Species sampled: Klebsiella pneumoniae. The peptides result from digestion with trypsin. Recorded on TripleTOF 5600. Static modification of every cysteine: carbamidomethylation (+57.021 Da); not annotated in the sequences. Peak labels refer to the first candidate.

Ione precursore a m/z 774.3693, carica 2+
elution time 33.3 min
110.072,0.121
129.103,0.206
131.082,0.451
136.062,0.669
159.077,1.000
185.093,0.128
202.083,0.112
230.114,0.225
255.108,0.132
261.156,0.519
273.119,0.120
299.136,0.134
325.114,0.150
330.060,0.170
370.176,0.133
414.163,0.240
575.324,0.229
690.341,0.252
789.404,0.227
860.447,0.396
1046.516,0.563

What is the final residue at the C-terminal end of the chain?
K, that is, lysine.

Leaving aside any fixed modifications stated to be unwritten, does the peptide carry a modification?
None.

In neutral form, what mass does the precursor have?
Neutral mass: 1546.724 Da; formula: (m/z − 1.00728) × 2.

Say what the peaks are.
129.103 (y1-H2O) | 131.082 (a2) | 159.077 (b2) | 202.083 (internal SN) | 230.114 (b3) | 255.108 (internal ASN-H2O) | 261.156 (y2) | 273.119 (internal ASN) | 299.136 (b4-H2O) | 414.163 (b5-NH3) | 690.341 (y6) | 789.404 (y7) | 860.447 (y8) | 1046.516 (y10)

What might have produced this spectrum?
SAASNAGEAVDNSINK [very high, 99%]

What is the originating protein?
Osmotically-inducible protein Y (osmY, A0A485VQK3), residues 36 to 51 (shared; other genes: 5).

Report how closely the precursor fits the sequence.
Calculation gives m/z 774.3684, hence an error of +1.1 ppm.

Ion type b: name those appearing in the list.
b2 and b3.

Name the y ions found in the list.
y2, y6, y7, y8 and y10.